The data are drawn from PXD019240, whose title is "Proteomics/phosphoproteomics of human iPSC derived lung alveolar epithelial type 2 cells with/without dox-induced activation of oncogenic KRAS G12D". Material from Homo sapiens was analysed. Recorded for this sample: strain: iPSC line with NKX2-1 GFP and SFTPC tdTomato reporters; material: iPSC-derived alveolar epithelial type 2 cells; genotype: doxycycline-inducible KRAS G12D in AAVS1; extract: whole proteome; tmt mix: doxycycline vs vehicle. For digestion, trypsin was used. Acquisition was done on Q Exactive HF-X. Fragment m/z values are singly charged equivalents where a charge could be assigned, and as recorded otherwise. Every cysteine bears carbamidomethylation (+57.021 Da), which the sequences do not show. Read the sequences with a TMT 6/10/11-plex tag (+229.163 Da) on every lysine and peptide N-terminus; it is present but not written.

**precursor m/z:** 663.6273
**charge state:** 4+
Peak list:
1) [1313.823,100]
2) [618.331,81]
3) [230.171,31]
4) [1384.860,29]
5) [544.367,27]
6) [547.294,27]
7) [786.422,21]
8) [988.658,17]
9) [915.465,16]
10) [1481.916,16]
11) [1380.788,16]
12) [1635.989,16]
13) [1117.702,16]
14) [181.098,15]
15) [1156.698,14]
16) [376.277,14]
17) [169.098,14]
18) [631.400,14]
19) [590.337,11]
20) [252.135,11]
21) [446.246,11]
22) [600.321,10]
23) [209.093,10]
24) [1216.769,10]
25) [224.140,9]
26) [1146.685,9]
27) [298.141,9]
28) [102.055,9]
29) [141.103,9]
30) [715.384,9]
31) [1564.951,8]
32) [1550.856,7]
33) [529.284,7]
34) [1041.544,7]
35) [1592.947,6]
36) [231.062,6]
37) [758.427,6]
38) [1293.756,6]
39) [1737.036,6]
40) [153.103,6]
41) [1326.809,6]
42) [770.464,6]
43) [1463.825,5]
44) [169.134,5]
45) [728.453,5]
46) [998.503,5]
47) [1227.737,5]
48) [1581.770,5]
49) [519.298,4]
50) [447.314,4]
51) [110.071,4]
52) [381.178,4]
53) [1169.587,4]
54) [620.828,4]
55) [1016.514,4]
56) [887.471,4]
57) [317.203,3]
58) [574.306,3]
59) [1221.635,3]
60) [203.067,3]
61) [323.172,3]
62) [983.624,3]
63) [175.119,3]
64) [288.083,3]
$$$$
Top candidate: SETAPAETAT[Dehydrated]PAPVEKSPAK
Assignment confidence: 0.85
Also possible: something else - 0.15
Precursor mass error: +0.6 ppm; Intensity explained: 79%; Bonds covered: 19 of 19; Residues the ladder does not order: none
Peaks accounted for: imm(E) (102.055); internal AP-CO (141.103); internal T[Dehydrated]P-CO (153.103); internal AP (169.098); internal T[Dehydrated]P (181.098); cleaved tag (230.171); internal AT[Dehydrated]P (252.135); internal PAE (298.141); b1 (317.203); internal AT[Dehydrated]PA (323.172); y1 (376.277); b2 (446.246); y2 (447.314); a3 (519.298); b3-H2O (529.284); y3 (544.367); b3 (547.294); a4 (590.337); b4-H2O (600.321); b4 (618.331); y4 (631.400); b5 (715.384); a6 (758.427); internal PVEKS (770.464); b6 (786.422); a7 (887.471); b7 (915.465); y5 (988.658); b8-H2O (998.503); b8 (1016.514); y6 (1117.702); y7 (1216.769); y8 (1313.823); y9 (1384.860); y10 (1481.916); y11 (1564.951); y12 (1635.989); y13 (1737.036)